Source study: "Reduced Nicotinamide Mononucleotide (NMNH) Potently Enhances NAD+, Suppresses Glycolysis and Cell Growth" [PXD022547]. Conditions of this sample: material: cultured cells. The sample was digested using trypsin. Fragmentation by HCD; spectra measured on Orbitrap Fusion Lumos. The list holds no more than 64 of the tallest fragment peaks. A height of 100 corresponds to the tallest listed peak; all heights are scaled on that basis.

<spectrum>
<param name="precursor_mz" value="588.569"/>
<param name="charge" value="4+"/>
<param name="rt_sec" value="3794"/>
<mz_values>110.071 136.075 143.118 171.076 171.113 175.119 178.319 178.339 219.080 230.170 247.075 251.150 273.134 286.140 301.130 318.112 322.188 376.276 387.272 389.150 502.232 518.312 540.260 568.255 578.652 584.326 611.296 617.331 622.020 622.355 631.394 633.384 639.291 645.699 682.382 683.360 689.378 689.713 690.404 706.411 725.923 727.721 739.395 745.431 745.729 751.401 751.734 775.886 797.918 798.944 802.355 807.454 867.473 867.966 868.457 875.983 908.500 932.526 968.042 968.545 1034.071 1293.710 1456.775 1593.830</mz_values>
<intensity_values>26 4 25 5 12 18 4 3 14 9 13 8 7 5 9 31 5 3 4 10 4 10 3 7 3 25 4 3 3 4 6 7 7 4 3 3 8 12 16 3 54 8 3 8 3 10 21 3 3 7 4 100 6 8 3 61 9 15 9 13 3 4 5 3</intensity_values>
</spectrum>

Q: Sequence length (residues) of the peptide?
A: 18 amino acid residues.

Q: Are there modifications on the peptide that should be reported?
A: Yes, this peptide carries a TMT 6/10/11-plex tag on K11.

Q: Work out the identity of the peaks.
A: 807.454 = y11(2+); 875.983 = y12(2+); 725.923 = y10(2+); 318.112 = int ADM; 110.071 = imm(H); 584.326 = y12(3+); 143.118 = a2; 751.734 = y17(3+) iso1; 175.119 = y1; 690.404 = y9(2+); 932.526 = y13(2+); 219.080 = int DM-CO; 968.545 = y14(2+) iso1; 247.075 = int DM; 689.713 = y15(3+) iso1; 171.113 = b2; 518.312 = y4; 751.401 = y17(3+); 389.150 = int ADMA; 968.042 = y14(2+); 230.170 = whole tag; 301.130 = int HY; 908.500 = y7; 745.431 = y6; 727.721 = y16(3+); 251.150 = int LH; 689.378 = y15(3+); 273.134 = int HY-CO; 633.384 = y8(2+); 798.944 = y11-NH3(2+); 867.473 = y12-NH3(2+); 631.394 = y5; 286.140 = b3; 322.188 = int ALH; 387.272 = y3; 136.075 = imm(Y); 622.355 = y13(3+) iso1; 645.699 = y14(3+); 622.020 = y13(3+); 706.411 = int YANK(+229.16)

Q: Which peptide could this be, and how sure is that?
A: VADMALHYANK(+229.16)YNIMLVR 99%

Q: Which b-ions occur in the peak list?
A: b2 and b3.

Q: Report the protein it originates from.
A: T-complex protein 1 subunit theta (CCT8, P50990), residues 297 to 314.

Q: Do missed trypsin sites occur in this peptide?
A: Count: 1. Location: after K11.

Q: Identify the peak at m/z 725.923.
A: m/z 725.923, ion y10(2+), the last 10 residues (ANKYNIMLVR), charge 2+.